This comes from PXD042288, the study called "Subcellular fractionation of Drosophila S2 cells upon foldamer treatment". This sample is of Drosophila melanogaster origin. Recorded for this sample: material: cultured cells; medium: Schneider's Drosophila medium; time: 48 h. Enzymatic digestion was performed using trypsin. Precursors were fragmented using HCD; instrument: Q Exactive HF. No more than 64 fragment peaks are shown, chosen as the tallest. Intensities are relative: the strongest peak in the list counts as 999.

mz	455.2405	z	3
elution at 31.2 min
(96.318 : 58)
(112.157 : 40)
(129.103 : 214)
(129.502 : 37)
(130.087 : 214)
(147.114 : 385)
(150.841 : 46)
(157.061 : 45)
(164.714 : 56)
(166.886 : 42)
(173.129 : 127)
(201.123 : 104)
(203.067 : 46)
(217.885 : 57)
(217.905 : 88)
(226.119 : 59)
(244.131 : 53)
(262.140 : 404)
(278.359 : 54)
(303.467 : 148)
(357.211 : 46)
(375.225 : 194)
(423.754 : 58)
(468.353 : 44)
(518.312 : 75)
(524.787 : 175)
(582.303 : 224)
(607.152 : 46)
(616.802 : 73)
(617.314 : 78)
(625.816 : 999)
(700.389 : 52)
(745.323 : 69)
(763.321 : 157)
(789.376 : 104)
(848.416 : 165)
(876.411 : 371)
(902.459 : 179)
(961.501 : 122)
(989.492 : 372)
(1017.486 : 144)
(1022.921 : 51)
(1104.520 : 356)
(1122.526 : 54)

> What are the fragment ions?
mz,ion
147.114,y(1) +K
262.140,y(2) +D
375.225,y(3) +L
423.754,y(7)^2+
524.787,y(9)^2+ +SD
582.303,y(10)^2+ +D
625.816,y(11)^2+ +S
201.123,b(2) +IS
876.411,b(8)
989.492,b(9) +I
129.103,y(1)-H2O
130.087,y(1)-NH3
244.131,y(2)-H2O
357.211,y(3)-H2O
173.129,a(2)
848.416,a(8)
961.501,a(9)
203.067,internal-SD

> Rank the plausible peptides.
{"ISDSDRTTILDK": "firm, 99%"}

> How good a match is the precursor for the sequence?
The mass error is +0.4 ppm, as the calculated m/z is 455.2403.

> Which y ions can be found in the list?
y1, y2, y3, y7, y9, y10 and y11.